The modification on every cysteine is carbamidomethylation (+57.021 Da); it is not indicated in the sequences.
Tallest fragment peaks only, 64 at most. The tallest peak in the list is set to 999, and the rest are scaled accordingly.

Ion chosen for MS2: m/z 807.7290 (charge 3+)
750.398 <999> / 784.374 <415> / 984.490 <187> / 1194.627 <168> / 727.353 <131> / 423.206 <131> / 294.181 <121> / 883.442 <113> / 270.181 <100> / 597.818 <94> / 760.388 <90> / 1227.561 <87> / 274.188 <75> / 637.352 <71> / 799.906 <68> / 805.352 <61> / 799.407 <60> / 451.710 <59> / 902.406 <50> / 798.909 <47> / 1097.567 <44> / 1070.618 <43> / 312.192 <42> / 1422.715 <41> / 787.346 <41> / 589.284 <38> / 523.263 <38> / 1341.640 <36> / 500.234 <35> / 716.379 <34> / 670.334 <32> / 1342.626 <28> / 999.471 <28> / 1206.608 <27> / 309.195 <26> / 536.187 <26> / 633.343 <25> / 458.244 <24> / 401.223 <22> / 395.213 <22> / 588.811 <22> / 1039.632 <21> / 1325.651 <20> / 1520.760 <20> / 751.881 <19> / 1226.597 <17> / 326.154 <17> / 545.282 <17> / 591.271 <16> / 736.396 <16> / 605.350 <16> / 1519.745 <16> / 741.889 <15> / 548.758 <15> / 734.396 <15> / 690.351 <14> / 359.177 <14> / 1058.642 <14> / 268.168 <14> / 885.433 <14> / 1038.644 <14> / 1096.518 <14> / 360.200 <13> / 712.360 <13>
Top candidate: AVVMGMTDPPPMPLTVGGFYNAR [confident]
Molecular formula: C108H169N27O30S3
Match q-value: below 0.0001
Source protein: Beta-ketoacyl synthase family protein (MXAN_5868, Q1D018)
Location: 299-321
Species: Myxococcus xanthus
Measured neutral mass: 2420.165 Da
Stretches of unproven order: A1-V3, T7-D8, N21-R23
Fragment assignments: 784.374 (y7), 984.490 (y9), 1194.627 (y11), 727.353 (y6), 423.206 (int PPPM), 294.181 (int PLT-18), 883.442 (y8), 270.181 (b3), 597.818 (y11(2+)), 760.388 (y14(2+)), 1227.561 (b12), 799.906 (y15-18(2+)), 805.352 (b8), 902.406 (b9), 1097.567 (y10), 312.192 (int PLT), 1422.715 (y13), 787.346 (b8-18), 589.284 (b6), 523.263 (y4), 670.334 (y5), 999.471 (b10), 633.343 (int PPPMPL), 458.244 (b5), 401.223 (b4), 588.811 (y11-18(2+)), 1325.651 (y12), 751.881 (y14-17(2+)), 326.154 (int PPM), 1096.518 (b11), 360.200 (y3)

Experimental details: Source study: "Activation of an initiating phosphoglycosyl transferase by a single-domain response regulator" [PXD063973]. The analysed material came from Myxococcus xanthus DK 1622. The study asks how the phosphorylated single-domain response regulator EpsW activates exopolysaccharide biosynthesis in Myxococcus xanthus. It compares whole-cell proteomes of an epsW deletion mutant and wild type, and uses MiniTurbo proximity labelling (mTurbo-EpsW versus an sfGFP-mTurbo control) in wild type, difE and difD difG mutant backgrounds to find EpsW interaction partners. Sample conditions: strain: DK1622 background; material: cells. Digested with trypsin. Spectra were acquired by HCD fragmentation; the instrument was Orbitrap Exploris 480.